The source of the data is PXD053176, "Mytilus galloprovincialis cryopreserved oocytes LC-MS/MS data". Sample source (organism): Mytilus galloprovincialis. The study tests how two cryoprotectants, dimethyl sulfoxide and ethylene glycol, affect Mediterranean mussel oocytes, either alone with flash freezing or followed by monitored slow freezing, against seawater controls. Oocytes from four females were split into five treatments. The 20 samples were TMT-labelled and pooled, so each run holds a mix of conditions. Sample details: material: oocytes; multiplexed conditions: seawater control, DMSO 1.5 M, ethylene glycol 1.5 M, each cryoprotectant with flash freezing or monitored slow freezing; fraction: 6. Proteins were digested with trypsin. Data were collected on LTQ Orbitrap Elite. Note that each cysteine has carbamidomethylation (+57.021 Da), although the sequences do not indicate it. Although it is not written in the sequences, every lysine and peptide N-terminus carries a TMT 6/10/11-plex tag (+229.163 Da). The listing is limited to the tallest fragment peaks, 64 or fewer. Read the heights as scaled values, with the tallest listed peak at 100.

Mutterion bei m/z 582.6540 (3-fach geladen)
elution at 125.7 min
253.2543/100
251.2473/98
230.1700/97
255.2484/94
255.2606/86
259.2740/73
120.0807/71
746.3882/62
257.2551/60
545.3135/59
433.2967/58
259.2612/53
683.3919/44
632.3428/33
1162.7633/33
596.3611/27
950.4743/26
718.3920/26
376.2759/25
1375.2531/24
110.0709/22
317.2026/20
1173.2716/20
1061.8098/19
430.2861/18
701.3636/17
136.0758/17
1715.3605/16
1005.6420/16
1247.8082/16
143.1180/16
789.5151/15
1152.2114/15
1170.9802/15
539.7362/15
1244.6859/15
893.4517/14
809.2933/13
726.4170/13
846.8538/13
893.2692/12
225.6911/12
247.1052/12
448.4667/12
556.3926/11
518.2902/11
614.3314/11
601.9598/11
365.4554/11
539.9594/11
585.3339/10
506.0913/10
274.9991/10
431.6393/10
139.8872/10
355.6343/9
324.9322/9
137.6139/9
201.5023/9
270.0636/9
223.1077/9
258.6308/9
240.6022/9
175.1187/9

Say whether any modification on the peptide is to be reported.
Yes. To be listed: deamidation on N3.

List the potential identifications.
SIN(deam)SNFGLSYGK (confidence 0.99)

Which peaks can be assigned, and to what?
imm F = 120.08; imm Y = 136.08; whole tag = 230.17; b(1) = 317.20; y(1) = 376.28; b(2) = 430.29; y(2) = 433.30; b(3) = 545.31; y(3) = 596.36; b(4)-H2O = 614.33; b(4) = 632.34; y(4) = 683.39; a(5) = 718.39; b(5) = 746.39; b(6) = 893.45; b(7) = 950.47

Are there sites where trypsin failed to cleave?
It has none.

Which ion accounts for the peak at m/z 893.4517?
The identity of the m/z 893.4517 peak is b(6): the first 6 residues (SINSNF), charge 1+.

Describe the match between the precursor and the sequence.
Calculated m/z: 582.6540; error: 0.0 ppm.